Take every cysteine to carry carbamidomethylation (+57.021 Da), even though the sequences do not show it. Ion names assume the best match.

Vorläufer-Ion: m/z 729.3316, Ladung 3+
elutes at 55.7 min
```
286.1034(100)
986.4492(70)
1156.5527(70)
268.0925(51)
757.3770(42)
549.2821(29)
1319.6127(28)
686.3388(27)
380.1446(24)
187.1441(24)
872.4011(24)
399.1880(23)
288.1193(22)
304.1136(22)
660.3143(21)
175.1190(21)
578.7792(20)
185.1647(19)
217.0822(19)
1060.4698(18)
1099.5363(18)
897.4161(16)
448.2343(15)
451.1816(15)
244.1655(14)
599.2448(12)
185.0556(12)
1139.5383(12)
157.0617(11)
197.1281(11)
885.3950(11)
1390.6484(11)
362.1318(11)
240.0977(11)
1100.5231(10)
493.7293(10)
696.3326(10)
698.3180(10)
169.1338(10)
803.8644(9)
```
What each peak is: y1 at 175.1190; b2-18 at 185.0556; int(TD) at 217.0822; b3-18 at 286.1034; int(TDA) at 288.1193; b3 at 304.1136; int(YTD-18) at 362.1318; int(YTD) at 380.1446; b4-18 at 399.1880; y3 at 448.2343; int(YTDA) at 451.1816; y8^2 at 493.7293; y4 at 549.2821; y10^2 at 578.7792; y11^2 at 660.3143; y5 at 686.3388; y6 at 757.3770; y14^2 at 803.8644; y7 at 872.4011; y15^2 at 885.3950; y8 at 986.4492; y9 at 1099.5363; y10-17 at 1139.5383; y10 at 1156.5527; y11 at 1319.6127; y12 at 1390.6484
What it could be: {"DSTIYTDAYGINDAHTCIR": "99%"}
Formula: C92H140N26O34S; Intensity explained: 75%; Bond coverage: 14 of 18; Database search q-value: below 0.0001; Measured neutral mass: 2184.973 Da; Order not shown by the fragments: D1-T3, T6-D7, C17-I18

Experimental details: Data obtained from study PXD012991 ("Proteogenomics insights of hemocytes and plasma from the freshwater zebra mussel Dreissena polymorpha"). Organism of origin: Dreissena polymorpha. Digestion protease: trypsin. MS instrument: Q Exactive.